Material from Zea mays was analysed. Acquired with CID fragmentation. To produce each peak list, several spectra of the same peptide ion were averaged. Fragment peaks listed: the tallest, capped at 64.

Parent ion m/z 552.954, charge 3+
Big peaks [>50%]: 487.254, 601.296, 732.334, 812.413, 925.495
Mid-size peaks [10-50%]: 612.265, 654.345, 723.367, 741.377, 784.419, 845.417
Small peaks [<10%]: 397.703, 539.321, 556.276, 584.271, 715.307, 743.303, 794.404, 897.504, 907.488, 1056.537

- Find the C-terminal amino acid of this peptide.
  R (arginine).

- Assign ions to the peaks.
  * 487.254 = y4
* 601.296 = y5
* 732.334 = y6
* 845.417 = y7
* 539.321 = b5
* 654.345 = b6
* 741.377 = b7
* 812.413 = b8
* 925.495 = b9
* 1056.537 = b10
* 584.271 = y5-NH3
* 715.307 = y6-NH3
* 723.367 = b7-H2O
* 794.404 = b8-H2O
* 397.703 = b8-H2O++
* 907.488 = b9-H2O
* 784.419 = a8
* 897.504 = a9

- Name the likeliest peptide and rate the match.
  {"RPITADSALMNPNTR": "99%"}